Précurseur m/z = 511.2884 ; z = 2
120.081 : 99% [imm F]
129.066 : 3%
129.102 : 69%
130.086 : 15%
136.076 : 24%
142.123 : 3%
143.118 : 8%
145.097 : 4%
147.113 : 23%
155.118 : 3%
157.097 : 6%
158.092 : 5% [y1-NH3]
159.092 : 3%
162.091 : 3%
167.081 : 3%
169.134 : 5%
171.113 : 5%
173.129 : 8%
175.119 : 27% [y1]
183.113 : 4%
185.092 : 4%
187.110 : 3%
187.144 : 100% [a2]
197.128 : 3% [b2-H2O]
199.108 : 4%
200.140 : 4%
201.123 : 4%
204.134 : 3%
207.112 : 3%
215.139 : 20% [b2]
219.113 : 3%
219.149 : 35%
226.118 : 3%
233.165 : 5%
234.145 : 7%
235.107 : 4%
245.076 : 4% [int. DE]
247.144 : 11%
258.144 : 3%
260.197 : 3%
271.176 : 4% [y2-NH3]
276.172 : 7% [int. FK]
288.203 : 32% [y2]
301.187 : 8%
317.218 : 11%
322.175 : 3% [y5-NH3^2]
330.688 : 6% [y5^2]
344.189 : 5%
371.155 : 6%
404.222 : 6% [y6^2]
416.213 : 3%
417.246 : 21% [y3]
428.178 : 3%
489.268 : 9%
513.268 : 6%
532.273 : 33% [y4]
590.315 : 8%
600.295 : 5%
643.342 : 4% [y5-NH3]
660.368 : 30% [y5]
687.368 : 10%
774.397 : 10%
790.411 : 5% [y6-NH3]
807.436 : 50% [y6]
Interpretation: TLFKDEIR
Chance of being right: 0.99
Competing matches: none found
Modified residues: none
Calculated monoisotopic mass: 1020.5604 Da
Error: +1.8 ppm
Backbone bonds with an ion: 6 of 7
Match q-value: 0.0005
Neutral mass: 1020.562 Da
Residues whose order the peaks leave open: T1-L2

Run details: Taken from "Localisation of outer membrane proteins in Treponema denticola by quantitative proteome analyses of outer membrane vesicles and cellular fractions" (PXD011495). Sample species: Treponema denticola ATCC 35405. Sample conditions: strain: ATCC 35405. The enzyme used for digestion was trypsin. The peptides were measured on Q Exactive.